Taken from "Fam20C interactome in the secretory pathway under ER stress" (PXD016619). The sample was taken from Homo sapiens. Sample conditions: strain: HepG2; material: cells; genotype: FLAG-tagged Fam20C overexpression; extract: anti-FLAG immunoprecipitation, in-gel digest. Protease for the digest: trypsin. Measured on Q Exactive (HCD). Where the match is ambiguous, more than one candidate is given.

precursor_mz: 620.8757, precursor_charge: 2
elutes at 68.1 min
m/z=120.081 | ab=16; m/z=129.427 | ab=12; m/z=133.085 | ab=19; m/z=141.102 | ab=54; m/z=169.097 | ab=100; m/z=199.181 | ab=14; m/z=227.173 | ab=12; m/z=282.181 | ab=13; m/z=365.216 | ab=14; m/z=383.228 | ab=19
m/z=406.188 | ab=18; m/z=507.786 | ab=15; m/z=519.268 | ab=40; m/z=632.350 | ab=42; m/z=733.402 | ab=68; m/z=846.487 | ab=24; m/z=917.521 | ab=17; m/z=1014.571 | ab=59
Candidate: LLPAITILGC[Carbamidomethyl]R[Methyl] (90%)
Formula: C56H101N15O14S
Matched intensity: 89%
Backbone bonds with an ion: 7 of 10
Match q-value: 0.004
Fragment annotation: 169.097 PA internal | 733.402 y_6 | 1014.571 y_9 | 141.102 PA-CO internal | 632.350 y_5 | 519.268 y_4 | 846.487 y_7 | 383.228 PAIT internal | 406.188 y_3 | 917.521 y_8 | 507.786 y_9^2 | 199.181 a_2 | 282.181 LPA internal | 227.173 b_2